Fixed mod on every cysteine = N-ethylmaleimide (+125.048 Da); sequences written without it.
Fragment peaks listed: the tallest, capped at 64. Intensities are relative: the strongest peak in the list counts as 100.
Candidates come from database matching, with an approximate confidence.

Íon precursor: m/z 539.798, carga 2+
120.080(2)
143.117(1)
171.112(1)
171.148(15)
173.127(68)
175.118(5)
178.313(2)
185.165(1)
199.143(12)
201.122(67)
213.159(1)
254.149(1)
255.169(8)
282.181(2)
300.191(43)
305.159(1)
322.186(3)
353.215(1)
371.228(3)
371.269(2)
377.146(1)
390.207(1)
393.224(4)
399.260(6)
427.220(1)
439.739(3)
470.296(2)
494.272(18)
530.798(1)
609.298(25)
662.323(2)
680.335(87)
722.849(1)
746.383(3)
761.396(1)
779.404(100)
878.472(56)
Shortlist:
- SLVVADTAFR (99%)
Modifications: none
Formula: C48H79N13O15
Monoisotopic mass: 1077.5819 Da
Intensity explained: 96%
Order taken from the database: S1-L2
Assigned peaks:
mz,ion
175.118,y(1)
322.186,y(2)
393.224,y(3)
494.272,y(4)
609.298,y(5)
680.335,y(6)
779.404,y(7)
390.207,y(7)(2+)
878.472,y(8)
439.739,y(8)(2+)
201.122,b(2)
300.191,b(3)
399.260,b(4)
470.296,b(5)
305.159,y(2)-NH3
662.323,y(6)-H2O
761.396,y(7)-H2O
282.181,b(3)-H2O
173.127,a(2)
143.117,internal VA-CO
171.112,internal VA
171.148,internal VV-CO
185.165,internal LV-CO
199.143,internal VV
213.159,internal LV
120.080,F immonium

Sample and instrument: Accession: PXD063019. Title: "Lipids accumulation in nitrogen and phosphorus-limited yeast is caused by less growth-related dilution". Organisms in this study: Yarrowia lipolytica and Rhodotorula toruloides. The sample: strain: IFO0880; material: cells; method: label-free data-dependent acquisition, Orbitrap Fusion Lumos. Protease for the digest: trypsin. Spectra were acquired by HCD fragmentation.